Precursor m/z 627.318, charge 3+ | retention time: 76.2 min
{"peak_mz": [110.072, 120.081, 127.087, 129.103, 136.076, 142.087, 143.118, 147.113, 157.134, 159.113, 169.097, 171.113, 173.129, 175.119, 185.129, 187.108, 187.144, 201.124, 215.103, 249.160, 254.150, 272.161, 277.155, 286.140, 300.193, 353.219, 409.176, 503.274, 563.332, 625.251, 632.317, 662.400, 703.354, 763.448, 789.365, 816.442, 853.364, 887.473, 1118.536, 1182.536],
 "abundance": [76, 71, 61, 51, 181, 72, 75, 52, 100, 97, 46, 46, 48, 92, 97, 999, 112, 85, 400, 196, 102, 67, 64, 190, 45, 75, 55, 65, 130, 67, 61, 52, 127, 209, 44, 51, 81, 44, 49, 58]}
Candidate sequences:
1. DVALSVLSK[GG]DLTDM[Oxidation]DK [probable]
PTMs: a diglycine remnant of ubiquitin on K9 and oxidation on M14; Formula: C78H134N20O31S; Calculated monoisotopic mass: 1878.9245 Da; Backbone bonds with an ion: 7 of 15; Protein match: Cell division cycle protein 27 homolog (CDC27, P30260); Organism: Homo sapiens; Measured neutral mass: 1878.932 Da; Residues the ladder does not order: D1-V2, L4-L7, S8-K9, D10-L11, T12-D13, M14-D15
Peak assignments: 147.11 [y1 +K] | 409.18 [y3 +M[Oxidation]D] | 625.25 [y5 +TD] | 853.36 [y7 +DL] | 1182.54 [y9 +SK[GG]] | 215.10 [b2 +DV] | 286.14 [b3 +A] | 129.10 [y1-H2O] | 789.37 [y7-CH4SO] | 1118.54 [y9-CH4SO] | 187.11 [a2] | 157.13 [internal-AL-CO] | 173.13 [internal-LS-CO] | 185.13 [internal-AL] | 201.12 [internal-LS] | 254.15 [internal-ALS-H2O] | 272.16 [internal-ALS] | 300.19 [internal-LSV]
Looks chimeric with: AVC[Carbamidomethyl]M[Oxidation]LSNTTAIAEAWAR (3+, m/z 627.64): 171.11 [b2] | 175.12 [y1] | 503.27 [y4] | 632.32 [y5] | 703.35 [y6] | 816.44 [y7] | 887.47 [y8]

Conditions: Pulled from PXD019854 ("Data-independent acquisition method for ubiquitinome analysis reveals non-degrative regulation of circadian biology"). Source organism: Homo sapiens. Sample conditions: strain: U2OS; material: cells; treatment: MG132 (proteasome inhibitor); dose: 10 µM; time: 4 h; medium: DMEM with 10% fetal bovine serum; extract: diGly (K-ε-GG) antibody enrichment; fraction: pool P2. For digestion, trypsin was used. Acquisition details: instrument Q Exactive, fragmentation HCD.